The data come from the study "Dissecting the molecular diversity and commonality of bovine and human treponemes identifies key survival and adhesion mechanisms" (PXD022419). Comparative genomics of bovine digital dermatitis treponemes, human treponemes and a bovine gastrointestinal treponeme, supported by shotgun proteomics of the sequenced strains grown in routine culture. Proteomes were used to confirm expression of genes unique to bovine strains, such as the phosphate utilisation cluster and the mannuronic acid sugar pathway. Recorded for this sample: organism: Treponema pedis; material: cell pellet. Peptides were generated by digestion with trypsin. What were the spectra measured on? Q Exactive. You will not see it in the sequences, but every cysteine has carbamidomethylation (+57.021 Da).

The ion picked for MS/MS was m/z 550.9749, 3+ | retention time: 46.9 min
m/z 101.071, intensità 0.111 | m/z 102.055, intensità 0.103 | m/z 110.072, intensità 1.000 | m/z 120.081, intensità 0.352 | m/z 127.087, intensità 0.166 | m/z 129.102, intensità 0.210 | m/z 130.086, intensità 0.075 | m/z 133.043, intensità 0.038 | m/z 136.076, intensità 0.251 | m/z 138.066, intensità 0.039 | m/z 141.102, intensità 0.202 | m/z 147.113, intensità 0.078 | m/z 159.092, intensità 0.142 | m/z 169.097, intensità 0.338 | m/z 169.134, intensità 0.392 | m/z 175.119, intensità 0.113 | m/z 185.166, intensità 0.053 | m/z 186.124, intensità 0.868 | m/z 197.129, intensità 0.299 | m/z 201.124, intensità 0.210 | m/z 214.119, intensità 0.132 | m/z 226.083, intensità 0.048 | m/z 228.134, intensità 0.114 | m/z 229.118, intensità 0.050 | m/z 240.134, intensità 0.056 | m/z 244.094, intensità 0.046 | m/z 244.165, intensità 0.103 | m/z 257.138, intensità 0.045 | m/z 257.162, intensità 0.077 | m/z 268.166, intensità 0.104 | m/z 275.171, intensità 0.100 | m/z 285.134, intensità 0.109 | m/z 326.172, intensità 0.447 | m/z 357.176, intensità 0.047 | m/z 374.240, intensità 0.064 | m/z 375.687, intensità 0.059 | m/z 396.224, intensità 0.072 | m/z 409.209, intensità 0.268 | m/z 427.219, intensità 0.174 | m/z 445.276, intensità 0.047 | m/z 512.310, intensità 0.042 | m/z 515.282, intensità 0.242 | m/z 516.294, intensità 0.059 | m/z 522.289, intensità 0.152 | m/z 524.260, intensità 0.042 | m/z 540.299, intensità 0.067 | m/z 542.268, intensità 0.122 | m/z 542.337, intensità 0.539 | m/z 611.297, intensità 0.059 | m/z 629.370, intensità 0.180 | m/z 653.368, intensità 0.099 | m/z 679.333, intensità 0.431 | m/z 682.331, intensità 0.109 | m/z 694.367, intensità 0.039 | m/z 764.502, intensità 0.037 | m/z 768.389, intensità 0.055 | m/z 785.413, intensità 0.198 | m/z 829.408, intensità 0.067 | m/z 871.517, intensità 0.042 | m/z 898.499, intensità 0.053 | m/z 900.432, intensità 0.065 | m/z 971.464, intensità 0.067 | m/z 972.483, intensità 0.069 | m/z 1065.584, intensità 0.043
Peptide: NVPVETLINEPAVQK
P(correct): 99%
Modifications: none
Elemental formula: C73H123N19O24
Theoretical neutral mass: 1649.8988 Da
Error: +2.4 ppm
Protein: AMP-binding protein (TPE_0470, S6A2U2)
Neutral mass: 1649.903 Da
Residues the ladder does not order: N1-V2, P3-L7, N9-P11
Fragment annotation:
m/z 101.071, intensità 0.111 = Imm-Q | m/z 102.055, intensità 0.103 = Imm-E | m/z 110.072, intensità 1.000 = n/a | m/z 120.081, intensità 0.352 = n/a | m/z 127.087, intensità 0.166 = n/a | m/z 129.102, intensità 0.210 = y1-H2O | m/z 130.086, intensità 0.075 = y1-NH3 | m/z 133.043, intensità 0.038 = n/a | m/z 136.076, intensità 0.251 = n/a | m/z 138.066, intensità 0.039 = n/a | m/z 141.102, intensità 0.202 = n/a | m/z 147.113, intensità 0.078 = y1 | m/z 159.092, intensità 0.142 = n/a | m/z 169.097, intensità 0.338 = n/a | m/z 169.134, intensità 0.392 = n/a | m/z 175.119, intensità 0.113 = n/a | m/z 185.166, intensità 0.053 = n/a | m/z 186.124, intensità 0.868 = a2 | m/z 197.129, intensità 0.299 = n/a | m/z 201.124, intensità 0.210 = n/a | m/z 214.119, intensità 0.132 = b2 | m/z 226.083, intensità 0.048 = n/a | m/z 228.134, intensità 0.114 = n/a | m/z 229.118, intensità 0.050 = n/a | m/z 240.134, intensità 0.056 = n/a | m/z 244.094, intensità 0.046 = n/a | m/z 244.165, intensità 0.103 = n/a | m/z 257.138, intensità 0.045 = n/a | m/z 257.162, intensità 0.077 = y2-H2O | m/z 268.166, intensità 0.104 = int(PAV) | m/z 275.171, intensità 0.100 = y2 | m/z 285.134, intensità 0.109 = n/a | m/z 326.172, intensità 0.447 = int(PVE) | m/z 357.176, intensità 0.047 = int(INE) | m/z 374.240, intensità 0.064 = y3 | m/z 375.687, intensità 0.059 = n/a | m/z 396.224, intensità 0.072 = int(PAVQ) | m/z 409.209, intensità 0.268 = n/a | m/z 427.219, intensità 0.174 = int(PVET) | m/z 445.276, intensità 0.047 = y4 | m/z 512.310, intensità 0.042 = n/a | m/z 515.282, intensità 0.242 = n/a | m/z 516.294, intensità 0.059 = n/a | m/z 522.289, intensità 0.152 = n/a | m/z 524.260, intensità 0.042 = n/a | m/z 540.299, intensità 0.067 = int(PVETL) | m/z 542.268, intensità 0.122 = n/a | m/z 542.337, intensità 0.539 = n/a | m/z 611.297, intensità 0.059 = n/a | m/z 629.370, intensità 0.180 = n/a | m/z 653.368, intensità 0.099 = y6-H2O | m/z 679.333, intensità 0.431 = n/a | m/z 682.331, intensità 0.109 = n/a | m/z 694.367, intensità 0.039 = n/a | m/z 764.502, intensità 0.037 = n/a | m/z 768.389, intensità 0.055 = y7-NH3 | m/z 785.413, intensità 0.198 = y7 | m/z 829.408, intensità 0.067 = n/a | m/z 871.517, intensità 0.042 = n/a | m/z 898.499, intensità 0.053 = y8 | m/z 900.432, intensità 0.065 = n/a | m/z 971.464, intensità 0.067 = n/a | m/z 972.483, intensità 0.069 = n/a | m/z 1065.584, intensità 0.043 = n/a
Probable second peptide in the scan: HFVTGHAAFAYLCR (3+), giving 175.12 = y1; 285.13 = b2; 542.27 = b5; 611.30 = y4; 679.33 = b6; 682.33 = y5; 829.41 = y6